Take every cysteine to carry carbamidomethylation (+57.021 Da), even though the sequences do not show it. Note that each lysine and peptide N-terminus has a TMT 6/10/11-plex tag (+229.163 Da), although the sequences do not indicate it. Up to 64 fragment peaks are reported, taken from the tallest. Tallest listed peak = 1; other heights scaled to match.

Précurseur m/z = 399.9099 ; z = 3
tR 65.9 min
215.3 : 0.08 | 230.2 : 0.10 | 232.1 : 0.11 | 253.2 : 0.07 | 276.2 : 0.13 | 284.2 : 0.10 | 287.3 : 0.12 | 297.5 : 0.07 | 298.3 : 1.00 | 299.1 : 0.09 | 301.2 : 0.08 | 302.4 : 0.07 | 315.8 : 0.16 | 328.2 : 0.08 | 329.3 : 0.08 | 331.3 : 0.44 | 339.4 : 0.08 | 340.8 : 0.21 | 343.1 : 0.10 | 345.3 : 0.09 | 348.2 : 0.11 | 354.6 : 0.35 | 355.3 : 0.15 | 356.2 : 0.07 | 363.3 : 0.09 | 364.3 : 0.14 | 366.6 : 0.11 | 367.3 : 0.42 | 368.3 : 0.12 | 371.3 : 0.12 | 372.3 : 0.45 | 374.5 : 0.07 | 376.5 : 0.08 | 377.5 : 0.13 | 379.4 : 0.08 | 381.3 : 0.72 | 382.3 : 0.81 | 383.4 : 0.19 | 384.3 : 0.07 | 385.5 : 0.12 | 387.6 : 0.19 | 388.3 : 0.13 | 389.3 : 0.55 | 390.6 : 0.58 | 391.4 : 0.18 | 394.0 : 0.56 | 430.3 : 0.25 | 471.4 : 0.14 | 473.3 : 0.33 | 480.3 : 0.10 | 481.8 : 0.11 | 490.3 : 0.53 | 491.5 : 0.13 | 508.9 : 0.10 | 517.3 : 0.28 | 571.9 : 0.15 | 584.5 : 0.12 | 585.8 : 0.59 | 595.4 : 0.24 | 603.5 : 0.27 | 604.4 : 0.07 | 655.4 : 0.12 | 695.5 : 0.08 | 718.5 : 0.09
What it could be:
1) HLDLTLTR - 0.99
Elemental formula: C50[13C]4H93N14[15N]O15 | Error: -0.1 ppm | Explained intensity: 35% | Bonds covered: 6 of 7 | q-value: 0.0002 | Precursor neutral mass: 1196.708 Da | Residues the ladder does not order: T7-R8
What each peak is: 298.3 -> b3 2+, 394.0 -> precursor-H2O 3+, 389.3 -> y3, 490.3 -> y4, 367.3 -> b1, 354.6 -> b4 2+, 603.5 -> y5, 595.4 -> b3, 491.5 -> y4 isotope, 276.2 -> y2, 368.3 -> b1 isotope, 371.3 -> y3-H2O, 480.3 -> b2, 718.5 -> y6, 604.4 -> y5 isotope

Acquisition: In terms of species, the sample is from Synechococcus elongatus PCC 7942 = FACHB-805. Conditions of this sample: strain: PCC 7942; time: dawn; extract: soluble supernatant fraction. Proteins were digested with trypsin. The peptide ions were fragmented by CID; the mass spectrometer was Orbitrap Fusion Lumos. Low-resolution MS/MS; allow 0.5 m/z on fragment masses.